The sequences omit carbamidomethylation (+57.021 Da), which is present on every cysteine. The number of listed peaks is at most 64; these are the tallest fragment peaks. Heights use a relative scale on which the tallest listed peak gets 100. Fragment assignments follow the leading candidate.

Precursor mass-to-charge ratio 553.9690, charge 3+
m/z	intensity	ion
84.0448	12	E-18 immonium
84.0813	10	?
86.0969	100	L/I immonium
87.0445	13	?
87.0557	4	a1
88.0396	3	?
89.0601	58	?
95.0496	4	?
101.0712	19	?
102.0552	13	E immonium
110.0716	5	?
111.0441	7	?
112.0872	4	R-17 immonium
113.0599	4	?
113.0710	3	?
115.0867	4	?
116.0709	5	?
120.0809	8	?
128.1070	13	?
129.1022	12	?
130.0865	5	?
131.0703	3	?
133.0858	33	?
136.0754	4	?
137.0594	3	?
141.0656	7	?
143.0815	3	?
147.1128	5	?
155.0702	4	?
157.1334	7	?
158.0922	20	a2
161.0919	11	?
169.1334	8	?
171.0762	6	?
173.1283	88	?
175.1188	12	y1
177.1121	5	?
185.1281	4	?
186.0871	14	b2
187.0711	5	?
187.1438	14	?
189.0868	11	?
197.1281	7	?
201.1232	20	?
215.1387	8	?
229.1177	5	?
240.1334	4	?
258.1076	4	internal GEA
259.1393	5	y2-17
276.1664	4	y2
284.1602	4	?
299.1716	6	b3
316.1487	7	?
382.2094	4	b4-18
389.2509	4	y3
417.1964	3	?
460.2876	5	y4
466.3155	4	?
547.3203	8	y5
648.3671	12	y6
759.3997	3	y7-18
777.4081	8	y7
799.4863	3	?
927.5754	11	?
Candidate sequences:
- NAITIGEALETSALTR	high, 99%
PTMs: none | Chemical formula: C70H122N20O26 | Calculated mass: 1658.8839 Da | Precursor mass error: +0.8 ppm | Matched intensity: 34% | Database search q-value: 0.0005 | Observed mass: 1658.885 Da | Order taken from the database: N1-A2, T4-L9

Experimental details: Protease: trypsin. Peptides were fragmented with HCD.